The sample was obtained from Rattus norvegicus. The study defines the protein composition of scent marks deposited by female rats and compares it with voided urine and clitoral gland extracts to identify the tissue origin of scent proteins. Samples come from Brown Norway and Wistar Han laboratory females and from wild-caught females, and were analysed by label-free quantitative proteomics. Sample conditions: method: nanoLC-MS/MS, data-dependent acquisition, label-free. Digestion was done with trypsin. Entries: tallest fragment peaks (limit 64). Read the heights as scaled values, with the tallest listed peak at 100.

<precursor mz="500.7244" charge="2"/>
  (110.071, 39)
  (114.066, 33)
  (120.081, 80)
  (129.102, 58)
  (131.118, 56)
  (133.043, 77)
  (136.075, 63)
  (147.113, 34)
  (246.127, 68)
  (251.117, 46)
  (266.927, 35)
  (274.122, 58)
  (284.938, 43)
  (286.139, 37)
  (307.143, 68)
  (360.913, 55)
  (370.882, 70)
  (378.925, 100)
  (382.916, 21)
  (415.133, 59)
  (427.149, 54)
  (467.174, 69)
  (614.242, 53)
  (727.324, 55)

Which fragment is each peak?
F immonium = 120.081, y1-H2O = 129.102, C(cam) immonium = 133.043, y1 = 147.113, a2 = 246.127, b2 = 274.122, y2 = 307.143, y3 = 467.174, y4 = 614.242, y5 = 727.324

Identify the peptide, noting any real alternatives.
IC[Carbamidomethyl]LFC[Carbamidomethyl]C[Carbamidomethyl]K
Reliability: 0.99
Other contenders: none in contention

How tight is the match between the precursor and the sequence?
The calculated m/z comes out at 500.7243, for an error of +0.2 ppm.

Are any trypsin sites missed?
None were missed.